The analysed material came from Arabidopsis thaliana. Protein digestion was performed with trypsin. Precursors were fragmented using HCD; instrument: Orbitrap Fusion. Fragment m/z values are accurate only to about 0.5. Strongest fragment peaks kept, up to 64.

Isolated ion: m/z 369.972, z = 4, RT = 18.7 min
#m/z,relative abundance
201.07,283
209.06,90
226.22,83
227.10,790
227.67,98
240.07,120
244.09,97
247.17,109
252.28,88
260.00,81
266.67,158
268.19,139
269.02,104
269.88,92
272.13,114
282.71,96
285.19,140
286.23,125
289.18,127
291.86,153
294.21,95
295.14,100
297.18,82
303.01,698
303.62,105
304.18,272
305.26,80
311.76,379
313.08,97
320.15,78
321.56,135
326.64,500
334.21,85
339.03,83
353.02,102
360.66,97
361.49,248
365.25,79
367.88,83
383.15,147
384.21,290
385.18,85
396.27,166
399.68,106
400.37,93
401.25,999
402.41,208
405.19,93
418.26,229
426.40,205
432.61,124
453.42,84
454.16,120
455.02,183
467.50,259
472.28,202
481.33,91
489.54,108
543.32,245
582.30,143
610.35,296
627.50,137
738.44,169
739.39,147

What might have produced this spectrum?
RKPVEKPVAAPER [99%]

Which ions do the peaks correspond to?
304.18: y2; 401.25: y3; 472.28: y4; 543.32: y5; 285.19: b2; 481.33: b4; 610.35: b5; 738.44: b6; 418.26: b7++; 384.21: y3-NH3; 268.19: b2-NH3; 365.25: b3-NH3; 385.18: y3-NH3 isotope; 402.41: y3 isotope

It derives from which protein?
Nuclear transport factor 2 (NTF2) family protein with RNA binding (RRM-RBD-RNP motifs) domain-containing protein (At2g03640, F4IT98), residues 241 to 253; it is shared, with other genes numbering 3.

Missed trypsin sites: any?
The chain stayed uncut after R1, which makes 1.

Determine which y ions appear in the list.
y2, y3, y4 and y5.

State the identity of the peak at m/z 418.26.
What appears at m/z 418.26 is b7++, namely the first 7 residues (RKPVEKP), charge 2+.